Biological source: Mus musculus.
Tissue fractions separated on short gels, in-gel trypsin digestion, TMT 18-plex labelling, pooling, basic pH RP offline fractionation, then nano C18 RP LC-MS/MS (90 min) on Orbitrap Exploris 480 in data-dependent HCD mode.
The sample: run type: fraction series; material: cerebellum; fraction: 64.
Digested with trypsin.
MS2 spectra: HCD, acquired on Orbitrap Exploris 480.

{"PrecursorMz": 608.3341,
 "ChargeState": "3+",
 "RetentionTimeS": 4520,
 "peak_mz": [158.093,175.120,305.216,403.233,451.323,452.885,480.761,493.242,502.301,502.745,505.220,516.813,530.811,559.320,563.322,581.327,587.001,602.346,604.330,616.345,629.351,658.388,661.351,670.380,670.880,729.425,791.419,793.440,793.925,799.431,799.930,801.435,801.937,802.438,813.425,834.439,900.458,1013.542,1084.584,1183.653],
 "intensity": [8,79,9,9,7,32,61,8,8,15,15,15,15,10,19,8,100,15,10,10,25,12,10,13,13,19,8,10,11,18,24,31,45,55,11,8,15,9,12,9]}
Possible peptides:
- (+304.21)-DRVALSNM(+15.99)NVIDR, 90%
Calculated monoisotopic mass: 1821.9692 Da | Mass error: +6.2 ppm | Intensity explained: 44% | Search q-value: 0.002 | From protein: Puromycin-sensitive aminopeptidase (Npepps, Q11011) | Location: 210-222 | Protein's organism: Mus musculus | Precursor neutral mass: 1821.980 Da | Order not shown by the fragments: D1-N7, I11-D12
Fragment matches:
- 158.093: y1-NH3
- 175.120: y1
- 305.216: whole tag
- 403.233: y3
- 502.301: y4
- 530.811: b7²⁺
- 559.320: b2-NH3
- 587.001: precursor-CH4SO³⁺
- 604.330: b8²⁺
- 616.345: y5
- 658.388: b3-NH3
- 661.351: b9²⁺
- 729.425: b4-NH3
- 813.425: y7-CH4SO
- 900.458: y8-CH4SO
- 1013.542: y9-CH4SO
- 1084.584: y10-CH4SO
- 1183.653: y11-CH4SO